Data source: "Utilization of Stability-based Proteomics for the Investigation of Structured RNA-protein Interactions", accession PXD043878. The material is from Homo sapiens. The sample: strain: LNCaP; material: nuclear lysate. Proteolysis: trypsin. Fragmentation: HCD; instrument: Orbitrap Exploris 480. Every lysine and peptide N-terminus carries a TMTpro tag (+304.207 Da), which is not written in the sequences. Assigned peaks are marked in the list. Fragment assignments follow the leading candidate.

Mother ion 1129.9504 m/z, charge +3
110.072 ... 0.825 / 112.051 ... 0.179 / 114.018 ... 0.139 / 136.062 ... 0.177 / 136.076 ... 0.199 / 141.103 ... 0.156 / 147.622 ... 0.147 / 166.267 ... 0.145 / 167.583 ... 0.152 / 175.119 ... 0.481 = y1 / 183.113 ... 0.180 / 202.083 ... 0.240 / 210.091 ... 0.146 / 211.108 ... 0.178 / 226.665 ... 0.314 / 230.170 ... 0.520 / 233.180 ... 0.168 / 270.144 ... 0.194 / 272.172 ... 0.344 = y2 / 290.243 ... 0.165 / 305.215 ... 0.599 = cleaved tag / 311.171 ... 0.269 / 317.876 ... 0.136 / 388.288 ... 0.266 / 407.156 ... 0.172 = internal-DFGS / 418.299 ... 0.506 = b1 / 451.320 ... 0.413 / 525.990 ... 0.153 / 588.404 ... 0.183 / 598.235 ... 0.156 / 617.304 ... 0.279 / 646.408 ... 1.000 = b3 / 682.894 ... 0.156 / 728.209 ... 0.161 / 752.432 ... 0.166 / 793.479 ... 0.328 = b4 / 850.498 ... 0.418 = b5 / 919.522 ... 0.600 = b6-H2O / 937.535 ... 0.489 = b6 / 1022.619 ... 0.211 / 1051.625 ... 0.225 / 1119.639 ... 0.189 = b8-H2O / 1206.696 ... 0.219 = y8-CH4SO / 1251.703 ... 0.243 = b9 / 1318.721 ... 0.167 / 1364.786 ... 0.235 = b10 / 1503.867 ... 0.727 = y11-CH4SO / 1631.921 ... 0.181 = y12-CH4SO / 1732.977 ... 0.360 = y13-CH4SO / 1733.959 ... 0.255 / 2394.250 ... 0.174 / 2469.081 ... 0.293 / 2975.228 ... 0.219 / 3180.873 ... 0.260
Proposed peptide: LLDFGSLSNLQVTQPTVGM(+15.99)NFKTPR
Conf.: 90%
Alternatives: none close
Modified residues: oxidation on M19
Theoretical neutral mass: 3386.8517 Da
Precursor mass error: -6.6 ppm
Share of listed intensity explained: 46%
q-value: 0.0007
Protein's organism: Homo sapiens
Measured neutral mass: 3386.829 Da
Residues the ladder does not order: L2-D3, L7-N9, Q11-T23